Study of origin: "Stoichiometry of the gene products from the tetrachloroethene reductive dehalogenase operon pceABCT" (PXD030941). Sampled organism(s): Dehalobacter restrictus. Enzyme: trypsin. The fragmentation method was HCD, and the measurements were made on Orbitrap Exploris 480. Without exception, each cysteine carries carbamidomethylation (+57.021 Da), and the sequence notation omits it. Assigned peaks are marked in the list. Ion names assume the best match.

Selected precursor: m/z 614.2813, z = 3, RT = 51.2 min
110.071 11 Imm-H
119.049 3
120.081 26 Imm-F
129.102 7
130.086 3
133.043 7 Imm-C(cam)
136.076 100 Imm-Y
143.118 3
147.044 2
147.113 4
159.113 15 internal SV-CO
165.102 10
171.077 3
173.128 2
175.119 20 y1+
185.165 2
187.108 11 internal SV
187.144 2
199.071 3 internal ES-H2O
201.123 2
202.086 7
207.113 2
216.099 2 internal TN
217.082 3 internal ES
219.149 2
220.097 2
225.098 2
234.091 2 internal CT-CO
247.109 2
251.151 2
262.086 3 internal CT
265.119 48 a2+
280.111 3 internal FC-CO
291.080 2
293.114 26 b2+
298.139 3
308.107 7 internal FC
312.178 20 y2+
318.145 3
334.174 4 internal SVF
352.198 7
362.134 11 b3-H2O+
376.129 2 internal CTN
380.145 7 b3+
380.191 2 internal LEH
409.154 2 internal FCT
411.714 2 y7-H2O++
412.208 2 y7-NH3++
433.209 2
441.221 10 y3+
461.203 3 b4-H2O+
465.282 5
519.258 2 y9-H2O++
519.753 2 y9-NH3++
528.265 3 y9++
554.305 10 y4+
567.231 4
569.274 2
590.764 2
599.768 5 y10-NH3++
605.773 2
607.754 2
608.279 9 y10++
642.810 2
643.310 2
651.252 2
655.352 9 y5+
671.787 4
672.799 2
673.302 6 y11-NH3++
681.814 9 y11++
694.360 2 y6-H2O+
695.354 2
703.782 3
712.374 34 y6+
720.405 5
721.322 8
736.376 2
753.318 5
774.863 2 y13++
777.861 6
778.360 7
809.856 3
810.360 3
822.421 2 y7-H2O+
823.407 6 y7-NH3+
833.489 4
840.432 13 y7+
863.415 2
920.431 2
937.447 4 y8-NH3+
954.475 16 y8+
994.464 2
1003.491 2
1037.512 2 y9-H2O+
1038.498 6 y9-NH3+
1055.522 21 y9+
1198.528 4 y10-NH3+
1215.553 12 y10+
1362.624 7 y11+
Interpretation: YESVFCTNQGTLEHR
Estimated confidence: 99%
Formula: C78H117N23O27S | Precursor error: +0.6 ppm | Matched intensity: 77% | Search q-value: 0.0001 | From protein: Phosphoenolpyruvate synthase (GQ588_12125, A0A857DLT3) | Species: Dehalobacter restrictus | Neutral mass: 1839.822 Da | Stretches of unproven order: Y1-E2